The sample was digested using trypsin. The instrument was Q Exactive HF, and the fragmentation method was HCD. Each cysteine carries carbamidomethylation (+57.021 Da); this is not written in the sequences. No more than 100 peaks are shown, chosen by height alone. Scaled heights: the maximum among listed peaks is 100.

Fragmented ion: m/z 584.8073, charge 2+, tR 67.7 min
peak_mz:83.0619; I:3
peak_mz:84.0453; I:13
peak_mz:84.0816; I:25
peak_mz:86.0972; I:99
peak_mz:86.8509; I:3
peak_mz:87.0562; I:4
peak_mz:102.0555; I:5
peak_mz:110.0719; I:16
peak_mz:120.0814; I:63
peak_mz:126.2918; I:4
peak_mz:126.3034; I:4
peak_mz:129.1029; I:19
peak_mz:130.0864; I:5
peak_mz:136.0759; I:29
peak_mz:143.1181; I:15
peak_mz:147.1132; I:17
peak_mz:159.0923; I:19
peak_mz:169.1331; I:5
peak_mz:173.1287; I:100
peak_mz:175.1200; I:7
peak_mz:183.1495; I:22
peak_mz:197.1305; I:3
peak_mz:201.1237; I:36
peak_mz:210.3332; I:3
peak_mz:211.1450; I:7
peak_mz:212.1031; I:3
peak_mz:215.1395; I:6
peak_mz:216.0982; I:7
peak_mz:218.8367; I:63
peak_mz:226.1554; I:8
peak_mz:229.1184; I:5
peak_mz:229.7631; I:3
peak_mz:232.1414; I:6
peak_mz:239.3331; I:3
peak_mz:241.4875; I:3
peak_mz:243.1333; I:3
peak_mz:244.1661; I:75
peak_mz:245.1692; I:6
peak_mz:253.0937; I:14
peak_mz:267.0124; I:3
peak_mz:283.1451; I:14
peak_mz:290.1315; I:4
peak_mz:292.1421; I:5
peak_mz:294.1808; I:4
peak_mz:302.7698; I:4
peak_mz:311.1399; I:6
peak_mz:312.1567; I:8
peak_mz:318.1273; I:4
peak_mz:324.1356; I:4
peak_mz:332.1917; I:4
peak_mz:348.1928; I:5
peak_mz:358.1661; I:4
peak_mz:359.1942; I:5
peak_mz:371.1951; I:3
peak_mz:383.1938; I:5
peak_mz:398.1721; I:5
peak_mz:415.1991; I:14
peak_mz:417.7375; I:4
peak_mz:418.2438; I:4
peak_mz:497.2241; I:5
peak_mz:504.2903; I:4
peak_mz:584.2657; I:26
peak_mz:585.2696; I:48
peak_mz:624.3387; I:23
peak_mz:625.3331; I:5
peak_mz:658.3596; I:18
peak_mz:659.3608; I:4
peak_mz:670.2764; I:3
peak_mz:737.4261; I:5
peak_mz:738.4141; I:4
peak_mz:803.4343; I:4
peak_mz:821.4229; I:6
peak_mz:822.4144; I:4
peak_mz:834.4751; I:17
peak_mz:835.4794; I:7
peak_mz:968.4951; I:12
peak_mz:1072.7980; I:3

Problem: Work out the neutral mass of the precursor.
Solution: Mass (neutral) 1167.600 Da, computed as (m/z − 1.00728) × 2.

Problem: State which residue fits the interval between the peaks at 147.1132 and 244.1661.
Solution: The difference is 97.0529, which corresponds to proline (P), residue mass 97.0528.

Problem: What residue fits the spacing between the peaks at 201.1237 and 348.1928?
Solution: A difference of 147.0691 is observed; it matches phenylalanine (F), residue mass 147.0684.

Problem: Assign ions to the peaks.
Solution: K-NH3 immonium = 84.08, L/I immonium = 86.10, F immonium = 120.08, y1-H2O = 129.10, y1-NH3 = 130.09, Y immonium = 136.08, y1 = 147.11, W immonium = 159.09, a2 = 173.13, b2 = 201.12, y2-H2O = 226.16, int ID = 229.12, y2 = 244.17, y2 M+1 = 245.17, int FY-CO = 283.15, int FY = 311.14, b3 = 348.19, y3 = 359.19, int WID = 415.20, int FYW = 497.22, y5 = 658.36, y5 M+1 = 659.36, y6 = 821.42, y7 = 968.50

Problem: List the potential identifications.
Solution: SIFYWIDPK
Match confidence: 0.99

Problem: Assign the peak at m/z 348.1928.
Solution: The peak at m/z 348.1928 belongs to b3, i.e. the first 3 residues (SIF), charge 1+.

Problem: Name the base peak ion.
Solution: m/z 173.1287 is assigned as a2, that is, the first 2 residues (SI), charge 1+, minus CO.